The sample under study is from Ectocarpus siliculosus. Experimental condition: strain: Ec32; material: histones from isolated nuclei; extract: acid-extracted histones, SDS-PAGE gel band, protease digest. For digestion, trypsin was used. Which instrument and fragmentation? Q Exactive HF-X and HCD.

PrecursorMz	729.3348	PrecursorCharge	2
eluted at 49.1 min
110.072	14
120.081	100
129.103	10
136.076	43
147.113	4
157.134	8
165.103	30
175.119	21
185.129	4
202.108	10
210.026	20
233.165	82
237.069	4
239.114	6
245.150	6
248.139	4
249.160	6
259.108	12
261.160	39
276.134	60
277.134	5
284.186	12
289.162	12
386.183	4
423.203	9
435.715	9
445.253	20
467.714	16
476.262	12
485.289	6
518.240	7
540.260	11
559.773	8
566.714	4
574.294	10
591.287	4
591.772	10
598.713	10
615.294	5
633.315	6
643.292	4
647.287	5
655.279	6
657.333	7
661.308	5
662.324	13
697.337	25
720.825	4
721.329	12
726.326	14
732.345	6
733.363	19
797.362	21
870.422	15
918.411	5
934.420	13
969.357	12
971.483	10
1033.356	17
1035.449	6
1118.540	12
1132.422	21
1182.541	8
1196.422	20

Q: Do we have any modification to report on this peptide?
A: Yes. On the peptide: oxidation on M10.

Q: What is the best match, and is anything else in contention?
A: FQFTHAADFM(ox)AR [0.99]

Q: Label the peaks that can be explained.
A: Imm-H at 110.072, Imm-F at 120.081, y1 at 175.119, a2 at 248.139, b2-NH3 at 259.108, b2 at 276.134, int(FTH) at 386.183, b3 at 423.203, y8-CH4SO++ at 435.715, y8++ at 467.714, y4-CH4SO at 476.262, y9++ at 518.240, y4 at 540.260, y10-CH4SO++ at 559.773, y5-CH4SO at 591.287, y10++ at 591.772, a5 at 633.315, y11-NH3++ at 647.287, b5 at 661.308, y6-CH4SO at 662.324, prec-CH4SO++ at 697.337, prec-NH3++ at 720.825, y6 at 726.326, b6 at 732.345, y7-CH4SO at 733.363, y7 at 797.362, y8-CH4SO at 870.422, b8 at 918.411, y8 at 934.420, y10-CH4SO at 1118.540, y10 at 1182.541